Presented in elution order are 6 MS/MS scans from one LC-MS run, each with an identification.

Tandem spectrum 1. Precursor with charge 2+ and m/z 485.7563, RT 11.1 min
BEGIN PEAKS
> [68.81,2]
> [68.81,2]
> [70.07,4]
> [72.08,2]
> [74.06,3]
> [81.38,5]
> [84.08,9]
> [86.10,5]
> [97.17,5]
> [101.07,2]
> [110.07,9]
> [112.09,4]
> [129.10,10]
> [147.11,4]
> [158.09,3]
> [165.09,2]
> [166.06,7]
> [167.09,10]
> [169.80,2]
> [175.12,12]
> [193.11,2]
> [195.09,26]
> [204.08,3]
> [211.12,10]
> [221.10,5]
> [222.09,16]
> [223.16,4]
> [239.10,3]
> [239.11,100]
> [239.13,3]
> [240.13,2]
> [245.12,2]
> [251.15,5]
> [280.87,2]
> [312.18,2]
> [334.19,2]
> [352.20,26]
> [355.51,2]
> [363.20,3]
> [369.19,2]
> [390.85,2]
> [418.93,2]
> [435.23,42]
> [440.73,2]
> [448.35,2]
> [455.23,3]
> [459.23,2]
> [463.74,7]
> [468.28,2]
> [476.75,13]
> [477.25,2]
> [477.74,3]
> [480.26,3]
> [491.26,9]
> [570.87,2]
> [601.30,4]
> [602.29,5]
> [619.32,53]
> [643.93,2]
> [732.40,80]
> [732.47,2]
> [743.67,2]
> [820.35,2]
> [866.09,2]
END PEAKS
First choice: THIQQTSR, 99%
Annotation:
BEGIN PEAKS
> [68.81,2] = n/a
> [68.81,2] = n/a
> [70.07,4] = n/a
> [72.08,2] = n/a
> [74.06,3] = a1
> [81.38,5] = n/a
> [84.08,9] = n/a
> [86.10,5] = immonium L/I
> [97.17,5] = n/a
> [101.07,2] = immonium Q
> [110.07,9] = immonium H
> [112.09,4] = immonium R-NH3
> [129.10,10] = n/a
> [147.11,4] = n/a
> [158.09,3] = y1-NH3
> [165.09,2] = n/a
> [166.06,7] = n/a
> [167.09,10] = n/a
> [169.80,2] = n/a
> [175.12,12] = y1
> [193.11,2] = n/a
> [195.09,26] = n/a
> [204.08,3] = n/a
> [211.12,10] = a2
> [221.10,5] = b2-H2O
> [222.09,16] = n/a
> [223.16,4] = int. HI-CO
> [239.10,3] = n/a
> [239.11,100] = b2
> [239.13,3] = n/a
> [240.13,2] = n/a
> [245.12,2] = y2-NH3
> [251.15,5] = int. HI
> [280.87,2] = n/a
> [312.18,2] = n/a
> [334.19,2] = b3-H2O
> [352.20,26] = b3
> [355.51,2] = n/a
> [363.20,3] = y3
> [369.19,2] = n/a
> [390.85,2] = n/a
> [418.93,2] = n/a
> [435.23,42] = y7(2+)
> [440.73,2] = n/a
> [448.35,2] = n/a
> [455.23,3] = n/a
> [459.23,2] = n/a
> [463.74,7] = n/a
> [468.28,2] = n/a
> [476.75,13] = precursor-H2O(2+)
> [477.25,2] = precursor-NH3(2+)
> [477.74,3] = n/a
> [480.26,3] = b4
> [491.26,9] = y4
> [570.87,2] = n/a
> [601.30,4] = y5-H2O
> [602.29,5] = y5-NH3
> [619.32,53] = y5
> [643.93,2] = n/a
> [732.40,80] = y6
> [732.47,2] = n/a
> [743.67,2] = n/a
> [820.35,2] = n/a
> [866.09,2] = n/a
END PEAKS

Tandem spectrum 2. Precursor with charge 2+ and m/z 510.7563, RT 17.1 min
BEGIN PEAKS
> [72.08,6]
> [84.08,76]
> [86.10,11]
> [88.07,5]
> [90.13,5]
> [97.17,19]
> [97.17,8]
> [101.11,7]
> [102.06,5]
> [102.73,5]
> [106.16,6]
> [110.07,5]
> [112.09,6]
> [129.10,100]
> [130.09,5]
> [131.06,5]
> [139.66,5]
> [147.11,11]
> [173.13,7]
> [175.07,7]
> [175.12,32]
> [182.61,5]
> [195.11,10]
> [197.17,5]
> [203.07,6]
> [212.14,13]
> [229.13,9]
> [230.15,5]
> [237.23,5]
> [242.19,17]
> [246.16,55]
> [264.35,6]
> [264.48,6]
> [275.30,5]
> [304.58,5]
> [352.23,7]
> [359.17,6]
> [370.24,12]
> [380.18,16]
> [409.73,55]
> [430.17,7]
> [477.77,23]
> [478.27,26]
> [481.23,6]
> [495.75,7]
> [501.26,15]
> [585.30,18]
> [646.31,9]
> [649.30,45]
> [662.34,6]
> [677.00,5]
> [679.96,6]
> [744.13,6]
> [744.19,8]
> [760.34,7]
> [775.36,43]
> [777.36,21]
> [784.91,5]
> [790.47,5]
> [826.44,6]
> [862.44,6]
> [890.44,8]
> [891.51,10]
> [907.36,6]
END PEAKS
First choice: SDRSSLEAR, 95%
Annotation:
BEGIN PEAKS
> [72.08,6] = n/a
> [84.08,76] = n/a
> [86.10,11] = immonium L/I
> [88.07,5] = n/a
> [90.13,5] = n/a
> [97.17,19] = n/a
> [97.17,8] = n/a
> [101.11,7] = n/a
> [102.06,5] = immonium E
> [102.73,5] = n/a
> [106.16,6] = n/a
> [110.07,5] = n/a
> [112.09,6] = immonium R-NH3
> [129.10,100] = n/a
> [130.09,5] = n/a
> [131.06,5] = n/a
> [139.66,5] = n/a
> [147.11,11] = n/a
> [173.13,7] = n/a
> [175.07,7] = a2
> [175.12,32] = y1
> [182.61,5] = n/a
> [195.11,10] = n/a
> [197.17,5] = n/a
> [203.07,6] = b2
> [212.14,13] = n/a
> [229.13,9] = y2-NH3
> [230.15,5] = n/a
> [237.23,5] = n/a
> [242.19,17] = n/a
> [246.16,55] = y2
> [264.35,6] = n/a
> [264.48,6] = n/a
> [275.30,5] = n/a
> [304.58,5] = n/a
> [352.23,7] = n/a
> [359.17,6] = b3
> [370.24,12] = n/a
> [380.18,16] = n/a
> [409.73,55] = y7(2+)
> [430.17,7] = n/a
> [477.77,23] = n/a
> [478.27,26] = n/a
> [481.23,6] = n/a
> [495.75,7] = n/a
> [501.26,15] = n/a
> [585.30,18] = n/a
> [646.31,9] = b6
> [649.30,45] = n/a
> [662.34,6] = y6
> [677.00,5] = n/a
> [679.96,6] = n/a
> [744.13,6] = n/a
> [744.19,8] = n/a
> [760.34,7] = n/a
> [775.36,43] = b7
> [777.36,21] = n/a
> [784.91,5] = n/a
> [790.47,5] = n/a
> [826.44,6] = n/a
> [862.44,6] = n/a
> [890.44,8] = n/a
> [891.51,10] = n/a
> [907.36,6] = n/a
END PEAKS
Probably co-isolated: KLQPTM[Oxidation]ER/2 at m/z 509.77, with 242.19 [b2]; 370.24 [b3]; 649.30 [y5]; 777.36 [y6]; 890.44 [y7]

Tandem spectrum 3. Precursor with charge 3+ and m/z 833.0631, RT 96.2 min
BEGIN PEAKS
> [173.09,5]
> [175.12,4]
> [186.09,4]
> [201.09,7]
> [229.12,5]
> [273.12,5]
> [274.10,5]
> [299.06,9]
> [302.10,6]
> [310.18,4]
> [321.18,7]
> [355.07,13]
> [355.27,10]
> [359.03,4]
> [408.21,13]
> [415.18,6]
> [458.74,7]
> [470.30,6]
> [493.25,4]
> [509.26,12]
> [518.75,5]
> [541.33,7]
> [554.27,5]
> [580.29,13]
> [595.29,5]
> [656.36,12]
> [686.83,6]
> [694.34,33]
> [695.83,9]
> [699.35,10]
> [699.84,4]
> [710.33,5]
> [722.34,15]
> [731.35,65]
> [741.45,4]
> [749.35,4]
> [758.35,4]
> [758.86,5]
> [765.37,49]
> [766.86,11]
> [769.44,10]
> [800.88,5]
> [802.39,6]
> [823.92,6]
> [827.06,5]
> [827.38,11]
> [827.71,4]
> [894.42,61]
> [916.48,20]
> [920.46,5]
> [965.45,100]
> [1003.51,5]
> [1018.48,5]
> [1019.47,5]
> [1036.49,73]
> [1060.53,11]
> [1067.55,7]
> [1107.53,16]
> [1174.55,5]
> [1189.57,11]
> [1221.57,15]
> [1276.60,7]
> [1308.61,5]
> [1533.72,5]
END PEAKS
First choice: KIIDADIM[Oxidation]SGESNAAAEANATSSSK, 99%
Annotation:
BEGIN PEAKS
> [173.09,5] = int. AT
> [175.12,4] = n/a
> [186.09,4] = int. NA
> [201.09,7] = int. AE
> [229.12,5] = int. ID
> [273.12,5] = int. SNA
> [274.10,5] = int. SGE
> [299.06,9] = n/a
> [302.10,6] = int. DAD
> [310.18,4] = n/a
> [321.18,7] = y3
> [355.07,13] = n/a
> [355.27,10] = b3
> [359.03,4] = n/a
> [408.21,13] = y4
> [415.18,6] = int. IDAD
> [458.74,7] = b8(2+)
> [470.30,6] = b4
> [493.25,4] = b9-H2O(2+)
> [509.26,12] = y5
> [518.75,5] = y11(2+)
> [541.33,7] = b5
> [554.27,5] = y12(2+)
> [580.29,13] = y6
> [595.29,5] = b11(2+)
> [656.36,12] = b6
> [686.83,6] = b13-H2O(2+)
> [694.34,33] = y7
> [695.83,9] = b13(2+)
> [699.35,10] = n/a
> [699.84,4] = n/a
> [710.33,5] = y15-H2O(2+)
> [722.34,15] = b14-H2O(2+)
> [731.35,65] = b14(2+)
> [741.45,4] = a7
> [749.35,4] = n/a
> [758.35,4] = b15-NH3(2+)
> [758.86,5] = b15-NH3(2+) M+1
> [765.37,49] = y8
> [766.86,11] = b15(2+)
> [769.44,10] = b7
> [800.88,5] = n/a
> [802.39,6] = b16(2+)
> [823.92,6] = n/a
> [827.06,5] = precursor-H2O(3+)
> [827.38,11] = precursor-NH3(3+)
> [827.71,4] = n/a
> [894.42,61] = y9
> [916.48,20] = b8
> [920.46,5] = n/a
> [965.45,100] = y10
> [1003.51,5] = b9
> [1018.48,5] = y11-H2O
> [1019.47,5] = y11-NH3
> [1036.49,73] = y11
> [1060.53,11] = b10
> [1067.55,7] = n/a
> [1107.53,16] = y12
> [1174.55,5] = n/a
> [1189.57,11] = b11
> [1221.57,15] = y13
> [1276.60,7] = b12
> [1308.61,5] = y14
> [1533.72,5] = n/a
END PEAKS

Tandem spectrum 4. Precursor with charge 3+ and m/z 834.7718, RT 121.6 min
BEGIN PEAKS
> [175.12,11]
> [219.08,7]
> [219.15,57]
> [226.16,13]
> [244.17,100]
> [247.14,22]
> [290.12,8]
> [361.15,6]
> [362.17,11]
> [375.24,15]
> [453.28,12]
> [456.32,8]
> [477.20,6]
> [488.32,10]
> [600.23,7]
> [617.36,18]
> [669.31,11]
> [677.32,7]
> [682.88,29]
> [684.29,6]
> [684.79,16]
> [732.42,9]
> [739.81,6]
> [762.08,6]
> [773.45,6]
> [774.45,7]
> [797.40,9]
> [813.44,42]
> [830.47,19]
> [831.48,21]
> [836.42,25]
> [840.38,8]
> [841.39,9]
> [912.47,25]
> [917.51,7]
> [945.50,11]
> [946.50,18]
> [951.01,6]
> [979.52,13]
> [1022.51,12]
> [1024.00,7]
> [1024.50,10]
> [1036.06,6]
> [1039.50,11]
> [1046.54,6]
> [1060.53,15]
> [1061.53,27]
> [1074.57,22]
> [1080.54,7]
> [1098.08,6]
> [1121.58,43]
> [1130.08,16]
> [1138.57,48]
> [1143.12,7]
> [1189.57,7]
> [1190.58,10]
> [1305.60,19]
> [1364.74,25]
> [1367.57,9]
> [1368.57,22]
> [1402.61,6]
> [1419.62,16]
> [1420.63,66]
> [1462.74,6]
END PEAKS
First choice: AM[Oxidation]AAALGHQTAVPGGLKPEDDLVPK, 99%
Annotation:
BEGIN PEAKS
> [175.12,11] = n/a
> [219.08,7] = b2
> [219.15,57] = n/a
> [226.16,13] = y2-H2O
> [244.17,100] = y2
> [247.14,22] = n/a
> [290.12,8] = b3
> [361.15,6] = b4
> [362.17,11] = n/a
> [375.24,15] = n/a
> [453.28,12] = int. PGGLK
> [456.32,8] = y4
> [477.20,6] = n/a
> [488.32,10] = n/a
> [600.23,7] = n/a
> [617.36,18] = n/a
> [669.31,11] = int. PEDDLV
> [677.32,7] = n/a
> [682.88,29] = y13(2+)
> [684.29,6] = n/a
> [684.79,16] = n/a
> [732.42,9] = n/a
> [739.81,6] = n/a
> [762.08,6] = y23(3+)
> [773.45,6] = n/a
> [774.45,7] = n/a
> [797.40,9] = y7-H2O
> [813.44,42] = precursor-CH4SO(3+)
> [830.47,19] = n/a
> [831.48,21] = n/a
> [836.42,25] = n/a
> [840.38,8] = n/a
> [841.39,9] = n/a
> [912.47,25] = y8
> [917.51,7] = n/a
> [945.50,11] = n/a
> [946.50,18] = n/a
> [951.01,6] = y18(2+)
> [979.52,13] = y19(2+)
> [1022.51,12] = n/a
> [1024.00,7] = b21(2+)
> [1024.50,10] = b21(2+) M+1
> [1036.06,6] = y20(2+)
> [1039.50,11] = b11
> [1046.54,6] = n/a
> [1060.53,15] = n/a
> [1061.53,27] = n/a
> [1074.57,22] = b12-CH4SO
> [1080.54,7] = b22(2+)
> [1098.08,6] = n/a
> [1121.58,43] = n/a
> [1130.08,16] = b23(2+)
> [1138.57,48] = b12
> [1143.12,7] = n/a
> [1189.57,7] = n/a
> [1190.58,10] = n/a
> [1305.60,19] = n/a
> [1364.74,25] = y13
> [1367.57,9] = n/a
> [1368.57,22] = n/a
> [1402.61,6] = n/a
> [1419.62,16] = n/a
> [1420.63,66] = n/a
> [1462.74,6] = b16
END PEAKS
Probably co-isolated: FVDDEDDGGVELTVR/2 at m/z 833.38, with 175.12 [y1]; 247.14 [b2]; 362.17 [b3]; 375.24 [y3]; 477.20 [b4]; 488.32 [y4]; 617.36 [y5]; 773.45 [y7]; 830.47 [y8]; 945.50 [y9]; 1060.53 [y10]; 1189.57 [y11]; 1419.62 [y13]

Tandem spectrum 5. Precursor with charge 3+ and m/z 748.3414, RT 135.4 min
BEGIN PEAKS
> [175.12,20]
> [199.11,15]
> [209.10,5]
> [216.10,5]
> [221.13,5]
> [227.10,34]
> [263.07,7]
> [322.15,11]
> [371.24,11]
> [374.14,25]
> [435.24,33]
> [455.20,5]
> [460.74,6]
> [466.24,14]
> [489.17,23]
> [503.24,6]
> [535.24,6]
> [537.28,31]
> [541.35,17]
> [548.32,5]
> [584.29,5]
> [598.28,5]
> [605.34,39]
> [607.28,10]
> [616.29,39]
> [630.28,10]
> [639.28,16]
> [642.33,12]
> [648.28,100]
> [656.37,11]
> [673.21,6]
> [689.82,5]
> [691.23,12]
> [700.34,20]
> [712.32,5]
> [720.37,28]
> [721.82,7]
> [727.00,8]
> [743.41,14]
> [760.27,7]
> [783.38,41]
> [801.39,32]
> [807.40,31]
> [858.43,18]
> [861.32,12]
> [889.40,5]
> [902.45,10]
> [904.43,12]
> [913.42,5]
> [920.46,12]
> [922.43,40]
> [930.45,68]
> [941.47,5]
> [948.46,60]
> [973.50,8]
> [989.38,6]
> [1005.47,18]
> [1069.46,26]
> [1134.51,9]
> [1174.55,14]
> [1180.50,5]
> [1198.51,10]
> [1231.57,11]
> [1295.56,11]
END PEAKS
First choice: NTIHAYTFPEM[Oxidation]DSDGILM[Oxidation]R, 99%
Annotation:
BEGIN PEAKS
> [175.12,20] = y1
> [199.11,15] = int. PE-CO
> [209.10,5] = int. HA
> [216.10,5] = b2
> [221.13,5] = n/a
> [227.10,34] = int. PE
> [263.07,7] = int. M[Oxidation]D
> [322.15,11] = y2
> [371.24,11] = y3-CH4SO
> [374.14,25] = int. PEM[Oxidation]
> [435.24,33] = y3
> [455.20,5] = n/a
> [460.74,6] = n/a
> [466.24,14] = b4
> [489.17,23] = int. PEM[Oxidation]D
> [503.24,6] = y9-CH4SO(2+)
> [535.24,6] = y9(2+)
> [537.28,31] = b5
> [541.35,17] = y5-CH4SO
> [548.32,5] = y4
> [584.29,5] = n/a
> [598.28,5] = n/a
> [605.34,39] = y5
> [607.28,10] = n/a
> [616.29,39] = y11-CH4SO(2+)
> [630.28,10] = n/a
> [639.28,16] = y11-H2O(2+)
> [642.33,12] = n/a
> [648.28,100] = y11(2+)
> [656.37,11] = y6-CH4SO
> [673.21,6] = n/a
> [689.82,5] = y12-CH4SO(2+)
> [691.23,12] = int. PEM[Oxidation]DSD
> [700.34,20] = b6
> [712.32,5] = n/a
> [720.37,28] = y6
> [721.82,7] = y12(2+)
> [727.00,8] = n/a
> [743.41,14] = y7-CH4SO
> [760.27,7] = n/a
> [783.38,41] = b7-H2O
> [801.39,32] = b7
> [807.40,31] = y7
> [858.43,18] = y8-CH4SO
> [861.32,12] = n/a
> [889.40,5] = n/a
> [902.45,10] = n/a
> [904.43,12] = n/a
> [913.42,5] = n/a
> [920.46,12] = a8
> [922.43,40] = y8
> [930.45,68] = b8-H2O
> [941.47,5] = n/a
> [948.46,60] = b8
> [973.50,8] = n/a
> [989.38,6] = n/a
> [1005.47,18] = y17-H2O(2+)
> [1069.46,26] = y9
> [1134.51,9] = y10-CH4SO
> [1174.55,14] = b10
> [1180.50,5] = y10-H2O
> [1198.51,10] = y10
> [1231.57,11] = y11-CH4SO
> [1295.56,11] = y11
END PEAKS

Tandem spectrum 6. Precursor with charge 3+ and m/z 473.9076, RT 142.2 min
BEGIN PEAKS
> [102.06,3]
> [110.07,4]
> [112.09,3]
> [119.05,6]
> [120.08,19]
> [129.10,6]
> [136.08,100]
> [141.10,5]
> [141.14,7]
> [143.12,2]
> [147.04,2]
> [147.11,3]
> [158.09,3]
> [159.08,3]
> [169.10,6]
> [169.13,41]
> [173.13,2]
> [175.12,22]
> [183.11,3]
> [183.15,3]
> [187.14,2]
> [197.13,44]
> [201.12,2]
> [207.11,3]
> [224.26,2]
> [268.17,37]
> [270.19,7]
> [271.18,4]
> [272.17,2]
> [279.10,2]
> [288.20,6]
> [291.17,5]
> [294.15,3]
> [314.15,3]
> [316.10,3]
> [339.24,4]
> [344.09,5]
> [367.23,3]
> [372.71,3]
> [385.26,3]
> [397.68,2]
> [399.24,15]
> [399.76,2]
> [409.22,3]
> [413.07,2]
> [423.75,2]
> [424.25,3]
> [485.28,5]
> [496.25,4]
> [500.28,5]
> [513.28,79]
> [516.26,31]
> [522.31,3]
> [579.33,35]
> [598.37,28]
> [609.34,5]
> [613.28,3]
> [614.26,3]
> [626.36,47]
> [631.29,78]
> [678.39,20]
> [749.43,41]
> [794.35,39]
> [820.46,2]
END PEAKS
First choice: RLENLYDC[Nethylmaleimide]LR, 99%
Annotation:
BEGIN PEAKS
> [102.06,3] = immonium E
> [110.07,4] = n/a
> [112.09,3] = immonium R-NH3
> [119.05,6] = n/a
> [120.08,19] = n/a
> [129.10,6] = n/a
> [136.08,100] = immonium Y
> [141.10,5] = n/a
> [141.14,7] = n/a
> [143.12,2] = n/a
> [147.04,2] = n/a
> [147.11,3] = n/a
> [158.09,3] = y1-NH3
> [159.08,3] = n/a
> [169.10,6] = n/a
> [169.13,41] = n/a
> [173.13,2] = n/a
> [175.12,22] = y1
> [183.11,3] = n/a
> [183.15,3] = n/a
> [187.14,2] = n/a
> [197.13,44] = n/a
> [201.12,2] = n/a
> [207.11,3] = n/a
> [224.26,2] = n/a
> [268.17,37] = n/a
> [270.19,7] = b2
> [271.18,4] = y2-NH3
> [272.17,2] = n/a
> [279.10,2] = int. YD
> [288.20,6] = y2
> [291.17,5] = n/a
> [294.15,3] = n/a
> [314.15,3] = n/a
> [316.10,3] = int. DC[Nethylmaleimide]-CO
> [339.24,4] = n/a
> [344.09,5] = int. DC[Nethylmaleimide]
> [367.23,3] = n/a
> [372.71,3] = n/a
> [385.26,3] = n/a
> [397.68,2] = y5(2+)
> [399.24,15] = b3
> [399.76,2] = n/a
> [409.22,3] = n/a
> [413.07,2] = n/a
> [423.75,2] = n/a
> [424.25,3] = n/a
> [485.28,5] = a4
> [496.25,4] = b4-NH3
> [500.28,5] = n/a
> [513.28,79] = b4
> [516.26,31] = y3
> [522.31,3] = n/a
> [579.33,35] = n/a
> [598.37,28] = a5
> [609.34,5] = b5-NH3
> [613.28,3] = y4-H2O
> [614.26,3] = y4-NH3
> [626.36,47] = b5
> [631.29,78] = y4
> [678.39,20] = n/a
> [749.43,41] = n/a
> [794.35,39] = y5
> [820.46,2] = n/a
END PEAKS

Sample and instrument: The sample was prepared from Drosophila melanogaster. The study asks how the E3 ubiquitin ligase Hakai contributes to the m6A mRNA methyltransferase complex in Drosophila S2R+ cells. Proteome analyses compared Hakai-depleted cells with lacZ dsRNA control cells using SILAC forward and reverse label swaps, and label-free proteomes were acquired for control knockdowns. The sample: strain: S2R+; material: cells; genotype: control knockdown (lacZ dsRNA). Digest: trypsin. Fragmentation: HCD; instrument: Q Exactive Plus.